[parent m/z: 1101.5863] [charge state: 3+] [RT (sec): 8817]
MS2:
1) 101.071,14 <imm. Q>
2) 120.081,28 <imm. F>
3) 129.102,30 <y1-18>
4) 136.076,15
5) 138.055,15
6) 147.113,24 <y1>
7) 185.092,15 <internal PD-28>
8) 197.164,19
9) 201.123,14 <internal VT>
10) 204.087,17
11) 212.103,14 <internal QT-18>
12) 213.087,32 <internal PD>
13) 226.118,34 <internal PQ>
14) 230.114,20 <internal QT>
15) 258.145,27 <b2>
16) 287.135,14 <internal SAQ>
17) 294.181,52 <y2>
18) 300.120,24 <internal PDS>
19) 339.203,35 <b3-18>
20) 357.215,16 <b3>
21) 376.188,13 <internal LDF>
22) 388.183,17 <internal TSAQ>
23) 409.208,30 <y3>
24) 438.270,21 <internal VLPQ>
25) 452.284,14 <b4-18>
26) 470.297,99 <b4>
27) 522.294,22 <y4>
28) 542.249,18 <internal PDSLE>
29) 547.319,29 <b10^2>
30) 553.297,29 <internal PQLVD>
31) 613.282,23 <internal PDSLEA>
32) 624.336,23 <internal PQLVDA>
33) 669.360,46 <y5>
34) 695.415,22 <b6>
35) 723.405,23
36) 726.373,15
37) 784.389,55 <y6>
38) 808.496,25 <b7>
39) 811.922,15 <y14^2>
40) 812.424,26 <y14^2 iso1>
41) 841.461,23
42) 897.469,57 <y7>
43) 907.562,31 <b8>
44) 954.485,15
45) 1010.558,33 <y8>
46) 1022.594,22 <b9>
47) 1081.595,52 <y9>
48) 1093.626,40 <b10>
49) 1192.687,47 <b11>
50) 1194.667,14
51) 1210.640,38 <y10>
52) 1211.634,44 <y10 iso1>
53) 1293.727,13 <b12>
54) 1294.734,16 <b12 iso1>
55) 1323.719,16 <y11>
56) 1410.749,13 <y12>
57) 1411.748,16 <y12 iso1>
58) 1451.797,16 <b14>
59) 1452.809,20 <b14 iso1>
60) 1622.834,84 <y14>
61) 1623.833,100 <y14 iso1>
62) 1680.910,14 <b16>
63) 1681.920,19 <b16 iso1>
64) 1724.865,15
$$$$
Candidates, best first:
1) KEVLPQLVDAVTSAQTPDSLEAILDFLDFK | 99%
Formula: C150H240N34O49
Calculated monoisotopic mass: 3301.7333 Da
Backbone bonds with an ion: 24 of 29
Protein: Microsomal triglyceride transfer protein large subunit (Mttp, O08601)
Observed mass: 3301.737 Da
Order not fixed by the main ion series: K1-E2, P5-Q6, S13-A14, Q15-T16, P17-D18

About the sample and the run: The sample was taken from Mus musculus. Sample details: genotype: wild type; material: intestine; extract: integral membrane fraction (carbonate-extracted); time: adult. The protease here was trypsin.